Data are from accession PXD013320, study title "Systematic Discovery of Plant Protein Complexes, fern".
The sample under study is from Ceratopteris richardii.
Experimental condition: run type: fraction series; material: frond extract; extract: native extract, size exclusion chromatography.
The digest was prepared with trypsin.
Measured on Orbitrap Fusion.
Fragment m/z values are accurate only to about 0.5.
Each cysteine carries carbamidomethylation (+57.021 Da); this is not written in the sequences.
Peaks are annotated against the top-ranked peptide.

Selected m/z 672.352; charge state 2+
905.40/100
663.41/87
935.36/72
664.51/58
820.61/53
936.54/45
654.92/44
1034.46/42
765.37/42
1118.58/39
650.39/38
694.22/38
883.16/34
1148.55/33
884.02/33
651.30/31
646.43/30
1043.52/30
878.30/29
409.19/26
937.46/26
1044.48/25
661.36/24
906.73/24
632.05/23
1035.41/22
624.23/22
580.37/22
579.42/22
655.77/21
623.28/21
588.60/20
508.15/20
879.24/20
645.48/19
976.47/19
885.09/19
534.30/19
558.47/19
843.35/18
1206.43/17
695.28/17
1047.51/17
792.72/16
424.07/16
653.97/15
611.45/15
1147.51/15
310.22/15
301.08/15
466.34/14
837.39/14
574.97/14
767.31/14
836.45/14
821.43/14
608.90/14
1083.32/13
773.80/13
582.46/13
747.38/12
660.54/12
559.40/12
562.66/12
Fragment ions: 508.15 -> y5; 623.28 -> y6; 694.22 -> y7; 765.37 -> y8; 878.30 -> y9; 935.36 -> y10; 1034.46 -> y11; 1147.51 -> y12; 310.22 -> b3; 409.19 -> b4; 466.34 -> b5; 579.42 -> b6; 650.39 -> b7; 836.45 -> b9; 905.40 -> b10-H2O; 663.41 -> precursor-H2O²⁺; 695.28 -> y7 13C; 879.24 -> y9 13C; 936.54 -> y10 13C; 1035.41 -> y11 13C
Ranked matches: {"PVIVGLAADSGCGK": "secure"}
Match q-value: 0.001; Source protein: Phosphoribulokinase (KP509_27G016700, A0A8T2RE54); Taxon: Ceratopteris richardii; Precursor neutral mass: 1342.689 Da; Order not fixed by the main ion series: P1-V2, S10-K14